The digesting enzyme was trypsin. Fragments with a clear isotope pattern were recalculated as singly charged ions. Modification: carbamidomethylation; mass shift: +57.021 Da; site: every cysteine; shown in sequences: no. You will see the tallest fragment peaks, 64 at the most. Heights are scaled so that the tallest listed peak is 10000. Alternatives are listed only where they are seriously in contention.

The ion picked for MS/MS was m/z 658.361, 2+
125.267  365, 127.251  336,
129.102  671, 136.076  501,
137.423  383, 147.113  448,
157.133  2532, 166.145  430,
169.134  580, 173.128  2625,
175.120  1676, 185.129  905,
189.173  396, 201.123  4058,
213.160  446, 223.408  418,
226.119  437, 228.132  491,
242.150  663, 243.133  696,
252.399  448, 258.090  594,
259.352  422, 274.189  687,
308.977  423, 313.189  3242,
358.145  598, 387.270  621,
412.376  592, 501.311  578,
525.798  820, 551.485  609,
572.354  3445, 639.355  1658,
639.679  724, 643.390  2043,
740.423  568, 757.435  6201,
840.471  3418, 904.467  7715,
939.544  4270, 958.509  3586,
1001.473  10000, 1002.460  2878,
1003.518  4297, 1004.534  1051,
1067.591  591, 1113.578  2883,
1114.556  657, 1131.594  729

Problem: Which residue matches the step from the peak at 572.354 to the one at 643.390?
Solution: Observed difference: 71.036. Matching residue: alanine (A). Residue mass: 71.037.

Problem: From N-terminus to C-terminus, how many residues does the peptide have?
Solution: A total of 12 residues.

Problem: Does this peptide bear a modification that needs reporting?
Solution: Yes, this peptide has oxidation on M5.

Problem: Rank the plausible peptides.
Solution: ALQVM(+15.99)NAGQIVR (secure)

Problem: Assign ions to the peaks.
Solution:
157.133: a2
175.120: y1
185.129: b2
213.160: int(IV)
242.150: int(LQ)
274.189: y2
313.189: b3
387.270: y3
572.354: y5
643.390: y6
757.435: y7
840.471: y8-64
904.467: y8
939.544: y9-64
1131.594: y10

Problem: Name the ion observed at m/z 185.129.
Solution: m/z 185.129 is due to b2, that is, the first 2 residues (AL), charge 1+.